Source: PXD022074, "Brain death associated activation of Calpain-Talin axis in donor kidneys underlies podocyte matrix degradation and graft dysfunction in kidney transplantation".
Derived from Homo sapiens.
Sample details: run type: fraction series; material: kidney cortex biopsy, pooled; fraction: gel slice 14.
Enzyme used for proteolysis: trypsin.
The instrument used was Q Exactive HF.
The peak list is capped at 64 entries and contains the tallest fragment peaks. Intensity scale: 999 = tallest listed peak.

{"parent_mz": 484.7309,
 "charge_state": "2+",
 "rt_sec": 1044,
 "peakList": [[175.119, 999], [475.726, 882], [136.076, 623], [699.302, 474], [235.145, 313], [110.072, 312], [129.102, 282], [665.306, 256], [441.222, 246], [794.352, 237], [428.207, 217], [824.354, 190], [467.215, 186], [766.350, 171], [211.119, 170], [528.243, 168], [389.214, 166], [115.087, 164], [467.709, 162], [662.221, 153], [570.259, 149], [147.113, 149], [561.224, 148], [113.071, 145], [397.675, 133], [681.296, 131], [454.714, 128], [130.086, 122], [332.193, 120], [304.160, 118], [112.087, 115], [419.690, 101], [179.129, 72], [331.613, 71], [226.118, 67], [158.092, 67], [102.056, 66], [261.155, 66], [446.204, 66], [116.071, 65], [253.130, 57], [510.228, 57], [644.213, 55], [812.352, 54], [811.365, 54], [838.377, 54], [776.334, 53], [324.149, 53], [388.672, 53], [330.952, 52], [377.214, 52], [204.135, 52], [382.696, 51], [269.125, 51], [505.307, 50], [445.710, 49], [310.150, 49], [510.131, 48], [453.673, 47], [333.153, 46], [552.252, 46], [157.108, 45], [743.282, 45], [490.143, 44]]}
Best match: [+42.0106]-AREEHER 90%
Mods: acetylation on the N-terminus
Monoisotopic mass: 967.4472 Da
Precursor error: +0.1 ppm
Share of listed intensity explained: 55%
Bonds covered: 6 of 6
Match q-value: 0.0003
Neutral mass: 967.447 Da
Residues whose order the peaks leave open: none
Fragment ions: y1 at 175.119; precursor-H2O(2+) at 475.726; y5 at 699.302; Imm-H at 110.072; b5 at 665.306; y3 at 441.222; b6 at 794.352; y6(2+) at 428.207; a6 at 766.350; b4 at 528.243; y4 at 570.259; b6(2+) at 397.675; y5-H2O at 681.296; y2 at 304.160; Imm-R-NH3 at 112.087; y6-NH3(2+) at 419.690; y1-NH3 at 158.092; Imm-E at 102.056; b2-NH3 at 253.130; b4-H2O at 510.228; y6-NH3 at 838.377; b6-H2O at 776.334; b5-H2O(2+) at 324.149; b6-H2O(2+) at 388.672; b5(2+) at 333.153; y4-H2O at 552.252; y1-H2O at 157.108